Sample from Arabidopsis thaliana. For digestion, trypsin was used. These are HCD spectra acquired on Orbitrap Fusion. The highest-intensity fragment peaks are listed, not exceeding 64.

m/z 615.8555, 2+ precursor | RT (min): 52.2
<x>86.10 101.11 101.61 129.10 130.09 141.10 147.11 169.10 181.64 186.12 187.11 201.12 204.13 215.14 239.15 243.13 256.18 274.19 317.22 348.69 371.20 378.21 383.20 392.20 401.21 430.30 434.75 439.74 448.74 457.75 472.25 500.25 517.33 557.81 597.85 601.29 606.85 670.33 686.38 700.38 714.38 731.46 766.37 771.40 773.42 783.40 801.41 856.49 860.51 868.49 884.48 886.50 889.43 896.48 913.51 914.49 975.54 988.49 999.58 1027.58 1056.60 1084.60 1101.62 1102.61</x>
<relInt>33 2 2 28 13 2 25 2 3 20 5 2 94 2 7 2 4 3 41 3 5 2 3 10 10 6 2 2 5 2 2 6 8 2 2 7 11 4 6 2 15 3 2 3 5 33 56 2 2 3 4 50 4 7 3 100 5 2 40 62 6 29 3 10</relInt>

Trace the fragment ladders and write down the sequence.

Precursor at m/z 615.8555 and 2+, hence neutral mass 1229.696 Da.

y ions, from the C-terminus, starting at water plus a proton (19.018):
y1 147.11: +128.09 = K
y2 204.13: +57.02 = G
y3 317.22: +113.09 = L/I
y4 430.30: +113.08 = L/I
y5 517.33: +87.03 = S
y7 731.46: +214.13 = a gap that fits L/I + T (order open)
y8 860.51: +129.05 = E
y9 975.54: +115.03 = D
Delta mass, final y ion to intact peptide (MH+): 255.16 = a gap that fits R + V (order open)

With a proton (1.007) as the starting point, the b ladder from the N-terminus reads:
b2 256.18: +255.17 = a gap that fits R + V (order open)
b3 371.20: +115.02 = D
b4 500.25: +129.05 = E
b5 601.29: +101.04 = T
b6 714.38: +113.09 = L/I
b7 801.41: +87.03 = S
b8 914.49: +113.08 = L/I
b9 1027.58: +113.09 = L/I
b10 1084.60: +57.02 = G
From the last b ion to the whole peptide (MH+ - H2O): 128.09 = K

From these steps alone: [255.17]DETLSLLGK. L stands for leucine or isoleucine, which have the same mass.

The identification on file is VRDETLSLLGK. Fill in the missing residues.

255.17 Da is VR, whose residues add up to 255.170.
The whole peptide comes to 1229.698 Da, against 1229.696 measured.

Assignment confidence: 99%
Peak annotations:
* 86.10 = Imm-L/I
* 101.11 = Imm-K
* 129.10 = y1-H2O
* 130.09 = y1-NH3
* 147.11 = y1
* 186.12 = y2-H2O
* 187.11 = y2-NH3
* 201.12 = internal LS
* 204.13 = y2
* 215.14 = internal TL
* 239.15 = b2-NH3
* 256.18 = b2
* 317.22 = y3
* 348.69 = b6-H2O^2
* 371.20 = b3
* 392.20 = b7-H2O^2
* 401.21 = b7^2
* 430.30 = y4
* 448.74 = b8-H2O^2
* 457.75 = b8^2
* 472.25 = a4
* 500.25 = b4
* 517.33 = y5
* 557.81 = y10-NH3^2
* 601.29 = b5
* 606.85 = precursor-H2O^2
* 686.38 = a6
* 714.38 = b6
* 731.46 = y7
* 773.42 = a7
* 783.40 = b7-H2O
* 801.41 = b7
* 860.51 = y8
* 886.50 = a8
* 896.48 = b8-H2O
* 914.49 = b8
* 975.54 = y9
* 999.58 = a9
* 1027.58 = b9
* 1056.60 = a10
* 1084.60 = b10